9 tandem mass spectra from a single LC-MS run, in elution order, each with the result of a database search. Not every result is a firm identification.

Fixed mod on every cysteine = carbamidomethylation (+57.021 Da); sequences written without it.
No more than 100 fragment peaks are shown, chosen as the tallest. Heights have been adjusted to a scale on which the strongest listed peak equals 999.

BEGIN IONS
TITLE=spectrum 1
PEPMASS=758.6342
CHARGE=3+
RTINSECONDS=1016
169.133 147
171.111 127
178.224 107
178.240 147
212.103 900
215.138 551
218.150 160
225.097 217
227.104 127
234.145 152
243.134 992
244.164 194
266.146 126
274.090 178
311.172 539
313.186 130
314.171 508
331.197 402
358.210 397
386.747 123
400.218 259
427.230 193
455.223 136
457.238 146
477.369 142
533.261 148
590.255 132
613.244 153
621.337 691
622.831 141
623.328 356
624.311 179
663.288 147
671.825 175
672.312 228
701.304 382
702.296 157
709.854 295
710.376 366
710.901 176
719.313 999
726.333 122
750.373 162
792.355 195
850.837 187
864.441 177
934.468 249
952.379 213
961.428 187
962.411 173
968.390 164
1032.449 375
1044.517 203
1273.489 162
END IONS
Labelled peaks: 215.138 is a2, 234.145 is y2, 243.134 is b2, 313.186 is y3-H2O, 314.171 is b3, 331.197 is y3, 400.218 is y4-H3PO4, 792.355 is y8-H3PO4, 952.379 is y9-H3PO4
Suggested sequence: LEAVSHTSDM[Oxidation]HCGYGDS[Phospho]PSK
ID confidence: very likely
Modifications: oxidation on M10 and phosphorylation on S17; Error: +1.8 ppm

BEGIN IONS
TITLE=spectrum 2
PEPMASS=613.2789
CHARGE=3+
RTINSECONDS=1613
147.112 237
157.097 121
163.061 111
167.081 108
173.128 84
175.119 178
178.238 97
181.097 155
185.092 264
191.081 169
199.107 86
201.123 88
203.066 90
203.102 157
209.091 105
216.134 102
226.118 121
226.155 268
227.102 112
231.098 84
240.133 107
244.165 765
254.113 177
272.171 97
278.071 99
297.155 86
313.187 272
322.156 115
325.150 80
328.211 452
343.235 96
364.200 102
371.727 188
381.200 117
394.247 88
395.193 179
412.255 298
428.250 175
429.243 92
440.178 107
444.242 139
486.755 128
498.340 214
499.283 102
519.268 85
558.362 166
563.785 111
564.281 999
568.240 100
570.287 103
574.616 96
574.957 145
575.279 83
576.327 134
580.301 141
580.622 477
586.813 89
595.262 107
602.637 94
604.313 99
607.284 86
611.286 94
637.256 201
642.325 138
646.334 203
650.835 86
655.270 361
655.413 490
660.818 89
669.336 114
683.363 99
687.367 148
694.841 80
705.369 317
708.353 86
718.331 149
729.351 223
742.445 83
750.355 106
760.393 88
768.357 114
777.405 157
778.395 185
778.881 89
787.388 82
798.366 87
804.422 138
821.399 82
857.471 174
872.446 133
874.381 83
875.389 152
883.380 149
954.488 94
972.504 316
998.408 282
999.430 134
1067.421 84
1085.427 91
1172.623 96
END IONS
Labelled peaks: 147.112 is y1, 167.081 is b2-H3PO4, 226.155 is y2-H2O, 244.165 is y2, 254.113 is b3-H3PO4, 313.187 is internal PSK, 325.150 is b4-H3PO4, 328.211 is y6^2, 343.235 is y3, 371.727 is y7^2, 412.255 is internal PSKV, 429.243 is y8^2, 440.178 is b5-H3PO4, 486.755 is y9^2, 558.362 is y5, 568.240 is b6-H3PO4, 580.622 is precursor-H3PO4^3, 586.813 is y11^2, 607.284 is precursor-H2O^3, 642.325 is y12-NH3^2, 650.835 is y12^2, 655.270 is b7-H3PO4, 655.413 is y6, 708.353 is y13^2, 742.445 is y7, 768.357 is b8-H3PO4, 778.395 is y15-H2O^2, 778.881 is y15-NH3^2, 787.388 is y15^2, 857.471 is y8, 883.380 is b9-H3PO4, 954.488 is y9-H2O, 972.504 is y9, 998.408 is b10-H3PO4, 1085.427 is b11-H3PO4, 1172.623 is y11
Suggested sequence: S[Phospho]PSADQSLDDSPSKVPK
ID confidence: very likely
Lower-ranked matches: SPS[Phospho]ADQSLDDSPSKVPK [long shot]
Positional isomers that this scan does not fully resolve.
Modifications: phosphorylation on S1; Error: +0.3 ppm

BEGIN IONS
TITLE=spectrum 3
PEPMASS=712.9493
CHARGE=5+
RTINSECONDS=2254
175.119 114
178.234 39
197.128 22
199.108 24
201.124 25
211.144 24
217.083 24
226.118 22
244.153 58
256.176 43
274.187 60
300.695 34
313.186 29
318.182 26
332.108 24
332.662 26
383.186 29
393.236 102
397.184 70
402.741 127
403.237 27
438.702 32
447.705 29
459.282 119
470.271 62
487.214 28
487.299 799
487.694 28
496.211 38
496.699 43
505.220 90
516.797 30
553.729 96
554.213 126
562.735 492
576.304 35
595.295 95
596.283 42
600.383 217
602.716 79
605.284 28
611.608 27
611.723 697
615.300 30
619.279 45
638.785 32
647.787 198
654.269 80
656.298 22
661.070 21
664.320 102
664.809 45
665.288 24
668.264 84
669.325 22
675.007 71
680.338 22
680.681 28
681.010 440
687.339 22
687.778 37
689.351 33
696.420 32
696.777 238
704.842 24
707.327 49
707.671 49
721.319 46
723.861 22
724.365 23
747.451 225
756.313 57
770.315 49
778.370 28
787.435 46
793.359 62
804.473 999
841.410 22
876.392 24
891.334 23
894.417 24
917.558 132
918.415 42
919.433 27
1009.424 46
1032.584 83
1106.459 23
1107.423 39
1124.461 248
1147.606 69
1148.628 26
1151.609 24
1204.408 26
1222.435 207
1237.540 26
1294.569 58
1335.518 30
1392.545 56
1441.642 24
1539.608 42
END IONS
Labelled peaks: 175.119 is y1, 397.184 is b7^2, 403.237 is y3, 438.702 is b8-H2O^2, 447.705 is b8^2, 562.735 is b10-H3PO4^2, 602.716 is b10-H2O^2, 611.723 is b10^2, 647.787 is b12-H3PO4^2, 687.778 is b12-H2O^2, 696.777 is b12^2, 793.359 is b7, 876.392 is b8-H2O, 894.417 is b8, 1124.461 is b10-H3PO4, 1222.435 is b10, 1294.569 is b12-H3PO4, 1392.545 is b12
Suggested sequence: QQQAEHATT[Phospho]M[Oxidation]AVEKQELLEQLRLEQEVER
ID confidence: toss-up
Lower-ranked matches: QQQAEHAT[Phospho]TM[Oxidation]AVEKQELLEQLRLEQEVER [long shot]
Positional isomers that this scan does not fully resolve.

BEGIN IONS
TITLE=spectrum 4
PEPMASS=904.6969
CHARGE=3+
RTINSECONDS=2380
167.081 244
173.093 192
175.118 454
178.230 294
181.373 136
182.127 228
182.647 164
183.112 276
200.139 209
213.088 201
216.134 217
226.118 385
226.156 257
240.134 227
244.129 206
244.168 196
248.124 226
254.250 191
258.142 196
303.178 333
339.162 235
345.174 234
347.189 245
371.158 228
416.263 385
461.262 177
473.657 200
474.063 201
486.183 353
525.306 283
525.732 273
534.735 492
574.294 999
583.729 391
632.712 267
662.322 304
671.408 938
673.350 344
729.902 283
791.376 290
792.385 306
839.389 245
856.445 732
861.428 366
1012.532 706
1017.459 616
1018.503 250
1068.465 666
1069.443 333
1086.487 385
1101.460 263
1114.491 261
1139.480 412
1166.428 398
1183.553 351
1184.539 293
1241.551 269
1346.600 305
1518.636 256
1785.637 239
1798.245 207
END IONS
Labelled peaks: 173.093 is b3^2, 175.118 is y1, 216.134 is b2, 303.178 is y2, 345.174 is b3, 486.183 is internal PGTDD, 574.294 is y5, 583.729 is y11-H3PO4^2, 632.712 is y11^2, 1069.443 is b21-H3PO4^2, 1101.460 is b11, 1166.428 is y11-H3PO4
Suggested sequence: SKEPSSPGTDDVFTPGSS[Phospho]DS[Phospho]PSSQR
ID confidence: toss-up
Lower-ranked matches: SKEPSSPGTDDVFTPGS[Phospho]SDS[Phospho]PSSQR [long shot]; SKEPSSPGTDDVFTPGS[Phospho]S[Phospho]DSPSSQR [long shot]
Positional isomers that this scan does not fully resolve.

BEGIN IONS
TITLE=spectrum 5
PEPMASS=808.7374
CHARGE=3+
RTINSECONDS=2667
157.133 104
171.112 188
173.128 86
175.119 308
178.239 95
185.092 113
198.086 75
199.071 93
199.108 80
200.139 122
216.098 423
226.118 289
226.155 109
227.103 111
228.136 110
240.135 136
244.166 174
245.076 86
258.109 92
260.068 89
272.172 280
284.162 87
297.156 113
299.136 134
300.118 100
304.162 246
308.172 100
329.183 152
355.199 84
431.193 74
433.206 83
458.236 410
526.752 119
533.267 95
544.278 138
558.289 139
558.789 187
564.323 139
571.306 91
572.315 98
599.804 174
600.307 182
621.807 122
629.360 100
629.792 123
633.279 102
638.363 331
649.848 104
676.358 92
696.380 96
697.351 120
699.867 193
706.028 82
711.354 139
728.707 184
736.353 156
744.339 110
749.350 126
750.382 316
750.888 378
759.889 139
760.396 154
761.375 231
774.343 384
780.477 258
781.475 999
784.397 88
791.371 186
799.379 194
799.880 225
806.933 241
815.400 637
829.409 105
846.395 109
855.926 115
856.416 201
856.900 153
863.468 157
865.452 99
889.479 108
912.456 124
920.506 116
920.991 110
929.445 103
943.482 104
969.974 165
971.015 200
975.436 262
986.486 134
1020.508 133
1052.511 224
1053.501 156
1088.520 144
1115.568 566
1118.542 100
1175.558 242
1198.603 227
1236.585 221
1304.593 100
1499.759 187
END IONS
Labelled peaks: 171.112 is b2, 175.119 is y1, 240.135 is b3-H2O, 304.162 is y2, 329.183 is internal ISQ, 355.199 is internal PEK, 433.206 is y3, 558.289 is y9^2, 558.789 is y9^2 M+1, 599.804 is y10-H3PO4^2, 600.307 is y10-H3PO4^2 M+1, 633.279 is y5, 696.380 is b7-H2O, 697.351 is b7-NH3, 699.867 is y12-H3PO4^2, 744.339 is y6-NH3, 750.382 is y13-H3PO4^2, 750.888 is y13-H3PO4^2 M+1, 761.375 is y6, 799.379 is y13^2, 799.880 is y13^2 M+1, 806.933 is y14-H3PO4^2, 855.926 is y14^2, 863.468 is y15-H3PO4^2, 889.479 is y7, 912.456 is y15^2, 920.506 is y16-H3PO4^2, 971.015 is y17-H3PO4^2, 1052.511 is b19-NH3^2, 1115.568 is y9, 1118.542 is y19-H2O^2, 1175.558 is y20-NH3^2, 1198.603 is y10-H3PO4, 1499.759 is y13-H3PO4
Suggested sequence: GISQTNLITTVT[Phospho]PEKKAEEER
ID confidence: near certain
Modifications: phosphorylation on T12; Error: -1.7 ppm

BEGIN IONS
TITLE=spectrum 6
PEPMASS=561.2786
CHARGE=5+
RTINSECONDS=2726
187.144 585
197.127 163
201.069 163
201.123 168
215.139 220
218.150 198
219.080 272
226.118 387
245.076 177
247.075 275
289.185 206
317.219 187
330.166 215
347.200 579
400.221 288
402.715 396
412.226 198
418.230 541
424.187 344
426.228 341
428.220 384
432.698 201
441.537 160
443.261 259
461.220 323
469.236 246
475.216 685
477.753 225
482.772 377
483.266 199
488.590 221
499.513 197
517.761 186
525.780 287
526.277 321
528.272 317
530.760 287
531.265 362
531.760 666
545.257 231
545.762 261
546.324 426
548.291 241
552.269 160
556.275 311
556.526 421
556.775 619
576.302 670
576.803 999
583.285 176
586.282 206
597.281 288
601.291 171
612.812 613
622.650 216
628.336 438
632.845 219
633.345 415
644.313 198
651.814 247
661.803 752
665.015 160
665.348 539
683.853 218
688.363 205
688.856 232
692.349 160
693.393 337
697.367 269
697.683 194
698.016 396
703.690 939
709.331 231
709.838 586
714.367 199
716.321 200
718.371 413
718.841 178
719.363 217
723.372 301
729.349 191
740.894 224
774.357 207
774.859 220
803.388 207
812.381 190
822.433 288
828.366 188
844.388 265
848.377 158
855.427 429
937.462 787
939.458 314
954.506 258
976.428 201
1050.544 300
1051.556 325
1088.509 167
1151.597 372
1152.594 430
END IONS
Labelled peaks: 317.219 is y3, 426.228 is b8-H3PO4^2, 428.220 is y8^2, 441.537 is b11^3, 469.236 is y9-NH3^2, 475.216 is b8^2, 477.753 is y9^2, 482.772 is b9-H3PO4^2, 531.760 is b9^2, 548.291 is b10-H3PO4^2, 597.281 is b10^2, 612.812 is b11-H3PO4^2, 628.336 is y12^2, 661.803 is b11^2, 683.853 is y13-NH3^2, 697.367 is y19^3, 718.371 is y7, 740.894 is y14^2, 774.357 is b13^2, 774.859 is b13^2 M+1, 812.381 is b7, 855.427 is y8, 937.462 is y9-NH3, 954.506 is y9
Suggested sequence: RKSSS[Phospho]SVHLMEPQTTVVHNATDGIK
ID confidence: long shot
Lower-ranked matches: RKSS[Phospho]SSVHLMEPQTTVVHNATDGIK [long shot]; RKS[Phospho]SSSVHLMEPQTTVVHNATDGIK [long shot]; RKSSSS[Phospho]VHLMEPQTTVVHNATDGIK [long shot]
Positional isomers that this scan does not fully resolve.

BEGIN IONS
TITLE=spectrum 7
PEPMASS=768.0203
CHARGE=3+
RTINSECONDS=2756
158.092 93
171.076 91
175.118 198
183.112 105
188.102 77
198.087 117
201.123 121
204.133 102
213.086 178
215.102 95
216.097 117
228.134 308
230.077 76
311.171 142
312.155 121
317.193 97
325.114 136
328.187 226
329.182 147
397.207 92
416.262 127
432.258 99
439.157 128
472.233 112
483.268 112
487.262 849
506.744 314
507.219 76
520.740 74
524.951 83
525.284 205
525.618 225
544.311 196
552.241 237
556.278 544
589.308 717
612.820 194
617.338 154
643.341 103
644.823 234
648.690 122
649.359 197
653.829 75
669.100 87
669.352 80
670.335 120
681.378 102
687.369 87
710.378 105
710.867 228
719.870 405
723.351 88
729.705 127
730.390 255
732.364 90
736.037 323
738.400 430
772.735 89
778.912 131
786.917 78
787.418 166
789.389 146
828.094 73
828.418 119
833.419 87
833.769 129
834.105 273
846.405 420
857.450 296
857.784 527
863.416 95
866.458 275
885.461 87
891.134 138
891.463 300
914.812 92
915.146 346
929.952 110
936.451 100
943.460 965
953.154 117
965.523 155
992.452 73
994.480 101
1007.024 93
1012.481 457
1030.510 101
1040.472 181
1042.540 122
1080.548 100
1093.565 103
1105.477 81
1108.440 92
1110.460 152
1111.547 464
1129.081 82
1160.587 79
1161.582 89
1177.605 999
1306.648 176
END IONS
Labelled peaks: 158.092 is y1-NH3, 175.118 is y1, 188.102 is a2, 198.087 is b2-H2O, 216.097 is b2, 311.171 is b3-H2O, 312.155 is b3-NH3, 317.193 is y3, 329.182 is b3, 416.262 is y4, 439.157 is internal LSS[Phospho]A, 483.268 is y9^2, 556.278 is b6-H3PO4, 589.308 is y11^2, 644.823 is y12-H2O^2, 653.829 is y12^2, 681.378 is y6, 710.378 is y13^2, 738.400 is y7, 866.458 is y8, 965.523 is y9, 1080.548 is y10, 1160.587 is y11-NH3, 1161.582 is y11-NH3 M+1, 1177.605 is y11, 1306.648 is y12
Suggested sequence: QSLSS[Phospho]ADNLEPDVQGHQVAAR
ID confidence: toss-up
Lower-ranked matches: QSLS[Phospho]SADNLEPDVQGHQVAAR [long shot]
Positional isomers that this scan does not fully resolve.

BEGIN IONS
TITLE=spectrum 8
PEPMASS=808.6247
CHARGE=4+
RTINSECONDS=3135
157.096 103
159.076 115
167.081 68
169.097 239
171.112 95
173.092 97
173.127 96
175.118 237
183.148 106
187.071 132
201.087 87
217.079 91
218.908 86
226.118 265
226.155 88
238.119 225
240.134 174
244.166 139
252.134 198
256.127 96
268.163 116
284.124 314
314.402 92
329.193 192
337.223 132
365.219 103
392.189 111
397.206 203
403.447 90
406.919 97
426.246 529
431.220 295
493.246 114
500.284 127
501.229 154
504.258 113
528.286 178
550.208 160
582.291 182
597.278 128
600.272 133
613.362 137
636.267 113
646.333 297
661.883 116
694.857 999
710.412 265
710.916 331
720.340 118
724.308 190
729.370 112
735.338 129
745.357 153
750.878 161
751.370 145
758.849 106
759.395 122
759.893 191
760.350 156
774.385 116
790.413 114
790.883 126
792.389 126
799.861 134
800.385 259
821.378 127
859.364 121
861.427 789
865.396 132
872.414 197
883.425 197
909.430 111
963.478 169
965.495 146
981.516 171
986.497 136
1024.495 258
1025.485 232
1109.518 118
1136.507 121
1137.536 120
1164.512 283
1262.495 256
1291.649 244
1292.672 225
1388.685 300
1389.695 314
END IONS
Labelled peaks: 173.092 is b2, 175.118 is y1, 252.134 is internal PPG, 268.163 is internal PGL, 284.124 is internal PGE, 329.193 is y3, 365.219 is internal PPGL, 397.206 is internal PGEL, 426.246 is y4, 431.220 is y8^2, 501.229 is b10-H3PO4^2, 550.208 is b10^2, 582.291 is internal PGELGQ, 636.267 is b7-H3PO4, 646.333 is y12^2, 694.857 is y13^2, 724.308 is b14-H3PO4^2, 735.338 is b8-H3PO4, 800.385 is y22^3, 861.427 is y8, 872.414 is b9-H3PO4, 1024.495 is y9, 1164.512 is b11-H3PO4, 1262.495 is b11, 1291.649 is y12, 1388.685 is y13, 1389.695 is y13 M+1
Suggested sequence: ATGEHAS[Phospho]VHEYPGELGQPPGLYPSNHPPGR
ID confidence: very likely
Modifications: phosphorylation on S7; Error: +3.9 ppm

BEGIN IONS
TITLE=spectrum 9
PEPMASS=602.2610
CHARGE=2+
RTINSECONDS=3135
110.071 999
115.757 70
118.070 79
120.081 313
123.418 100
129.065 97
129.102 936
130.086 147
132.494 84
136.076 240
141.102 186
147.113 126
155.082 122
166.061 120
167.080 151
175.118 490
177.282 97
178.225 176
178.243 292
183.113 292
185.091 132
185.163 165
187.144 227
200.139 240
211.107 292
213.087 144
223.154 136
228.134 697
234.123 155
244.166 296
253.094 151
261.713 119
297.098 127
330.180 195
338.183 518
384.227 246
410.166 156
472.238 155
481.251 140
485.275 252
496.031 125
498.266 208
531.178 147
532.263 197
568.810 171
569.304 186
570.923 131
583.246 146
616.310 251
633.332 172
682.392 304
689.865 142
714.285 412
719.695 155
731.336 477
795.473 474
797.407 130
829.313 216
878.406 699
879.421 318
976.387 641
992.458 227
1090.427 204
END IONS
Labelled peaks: 120.081 is imm. F, 129.102 is y1-H2O, 130.086 is y1-NH3, 147.113 is y1, 200.139 is a2, 211.107 is b2-NH3, 228.134 is b2, 244.166 is y2, 384.227 is y4-H3PO4, 485.275 is y5-H3PO4, 583.246 is y5, 616.310 is y6-H3PO4, 714.285 is y6, 731.336 is y7-H3PO4, 829.313 is y7, 878.406 is y8-H3PO4, 976.387 is y8, 992.458 is y9-H3PO4, 1090.427 is y9
Suggested sequence: LNFDMTAS[Phospho]PK
ID confidence: very likely
Modifications: phosphorylation on S8; Error: +2.6 ppm

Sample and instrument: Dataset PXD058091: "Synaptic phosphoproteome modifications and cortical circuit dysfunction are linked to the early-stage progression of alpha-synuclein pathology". Sampled organism(s): Mus musculus. Experimental condition: strain: C57; material: sensorimotor cortex homogenate; treatment: alpha-synuclein preformed fibrils; time: 3 months post-injection; extract: phosphopeptide enrichment (PolyMAC). The sample was digested using trypsin. Fragmentation: HCD; instrument: Orbitrap Fusion Lumos.